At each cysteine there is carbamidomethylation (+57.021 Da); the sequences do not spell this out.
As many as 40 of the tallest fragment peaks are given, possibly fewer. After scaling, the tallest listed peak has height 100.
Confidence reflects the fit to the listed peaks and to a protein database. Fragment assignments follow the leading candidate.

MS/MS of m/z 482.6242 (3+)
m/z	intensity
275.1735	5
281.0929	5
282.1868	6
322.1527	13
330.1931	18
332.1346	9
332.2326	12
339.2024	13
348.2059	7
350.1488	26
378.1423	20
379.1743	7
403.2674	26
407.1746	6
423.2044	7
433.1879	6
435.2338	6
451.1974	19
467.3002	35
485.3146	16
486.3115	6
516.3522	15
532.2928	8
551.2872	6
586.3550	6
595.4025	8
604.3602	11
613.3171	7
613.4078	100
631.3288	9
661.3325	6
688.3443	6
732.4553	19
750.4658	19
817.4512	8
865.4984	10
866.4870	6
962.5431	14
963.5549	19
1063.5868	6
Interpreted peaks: {"613.4078": "y6", "467.3002": "PLAGK internal", "350.1488": "PDH internal", "403.2674": "y4", "750.4658": "y7", "451.1974": "TPDH internal", "516.3522": "y5", "962.5431": "y9", "339.2024": "PLAG internal", "332.2326": "y3", "865.4984": "y8", "532.2928": "y10(2+)", "348.2059": "HPL internal", "1063.5868": "y10"}
Assignment: AIVVTPDHPLAGKK [very high]
Formula: C66H112N18O18 | Calculated monoisotopic mass: 1444.8402 Da | Intensity explained: 57% | Bond coverage: 8 of 13 | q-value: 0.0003 | Neutral mass: 1444.851 Da

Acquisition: Peptides were generated by digestion with trypsin.